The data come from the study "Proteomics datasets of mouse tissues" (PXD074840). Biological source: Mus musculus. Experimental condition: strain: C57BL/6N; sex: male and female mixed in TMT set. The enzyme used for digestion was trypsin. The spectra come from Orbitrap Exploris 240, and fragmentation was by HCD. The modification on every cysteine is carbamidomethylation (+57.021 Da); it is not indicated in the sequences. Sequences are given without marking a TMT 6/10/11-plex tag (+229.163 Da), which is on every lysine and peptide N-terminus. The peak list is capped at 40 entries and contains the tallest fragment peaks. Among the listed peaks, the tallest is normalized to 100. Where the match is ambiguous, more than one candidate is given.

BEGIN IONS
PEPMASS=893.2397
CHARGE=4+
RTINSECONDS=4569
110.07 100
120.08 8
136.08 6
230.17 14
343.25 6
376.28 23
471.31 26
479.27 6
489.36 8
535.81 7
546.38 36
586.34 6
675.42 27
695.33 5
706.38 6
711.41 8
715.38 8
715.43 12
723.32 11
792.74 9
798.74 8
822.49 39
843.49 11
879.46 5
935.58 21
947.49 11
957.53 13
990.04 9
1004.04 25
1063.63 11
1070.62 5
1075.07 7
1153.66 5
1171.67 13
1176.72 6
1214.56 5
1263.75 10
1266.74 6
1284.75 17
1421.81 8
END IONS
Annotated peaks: 376.28 y1 +K, 489.36 y2 +L, 546.38 y3 +G, 675.42 y4 +E, 822.49 y5 +F, 935.58 y6 +L, 1063.63 y7 +Q, 1176.72 y8 +L, 1263.75 y9 +S, 1075.07 y17++, 343.25 b1 +I, 471.31 b2 +Q, 715.43 b4 +PF, 843.49 b5 +Q, 957.53 b6 +N, 1070.62 b7 +L, 1171.67 b8 +T, 1284.75 b9 +L, 1421.81 b10 +H, 711.41 b10++, 947.49 b15++, 1004.04 b16++ +L, 715.38 b17+++ +H, 798.74 b19+++ +YS, 1153.66 b8-H2O, 1266.74 b9-H2O, 110.07 imm(H), 120.08 imm(F), 136.08 imm(Y), 230.17 whole tag
Rank 1: IQPFQNLTLHPACSGLHYSLQLFEGLK
Conf.: 0.99
Modified residues: only the fixed ones
Theoretical neutral mass: 3568.9270 Da
Explained intensity: 88%
Bond coverage: 21 of 26